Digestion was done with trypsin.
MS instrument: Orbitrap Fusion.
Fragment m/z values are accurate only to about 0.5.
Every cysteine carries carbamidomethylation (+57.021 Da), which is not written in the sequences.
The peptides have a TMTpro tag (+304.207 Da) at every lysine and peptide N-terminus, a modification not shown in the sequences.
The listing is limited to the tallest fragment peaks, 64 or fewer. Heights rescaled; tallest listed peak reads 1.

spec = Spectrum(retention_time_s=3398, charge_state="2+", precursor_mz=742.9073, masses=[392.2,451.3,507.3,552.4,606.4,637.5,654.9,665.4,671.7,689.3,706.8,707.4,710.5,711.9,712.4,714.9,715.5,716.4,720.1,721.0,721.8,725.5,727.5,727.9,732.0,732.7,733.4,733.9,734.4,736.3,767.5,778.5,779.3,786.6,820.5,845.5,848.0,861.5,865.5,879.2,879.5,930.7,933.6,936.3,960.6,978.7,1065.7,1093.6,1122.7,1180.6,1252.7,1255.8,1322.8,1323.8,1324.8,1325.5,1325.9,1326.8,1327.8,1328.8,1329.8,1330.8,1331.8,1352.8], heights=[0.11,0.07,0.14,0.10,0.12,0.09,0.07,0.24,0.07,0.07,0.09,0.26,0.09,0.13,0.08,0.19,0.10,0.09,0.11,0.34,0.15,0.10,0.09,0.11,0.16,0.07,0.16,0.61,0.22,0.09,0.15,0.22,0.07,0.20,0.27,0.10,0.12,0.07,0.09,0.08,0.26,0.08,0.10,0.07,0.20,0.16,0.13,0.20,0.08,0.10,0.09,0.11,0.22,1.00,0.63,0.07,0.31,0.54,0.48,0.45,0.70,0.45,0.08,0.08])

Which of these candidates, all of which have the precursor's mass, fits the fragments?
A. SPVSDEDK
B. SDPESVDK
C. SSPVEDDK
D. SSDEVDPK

Answer: B
How many b and y ions does each candidate match? 3 for A, 8 for B, 3 for C and 3 for D.

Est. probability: 0.95
Matched peaks: 392.2 b1, 451.3 y1, 507.3 b2, 665.4 y3, 733.4 b4, 733.9 prec-H2O^2+, 820.5 b5, 960.6 y6-H2O, 978.7 y6, 1093.6 y7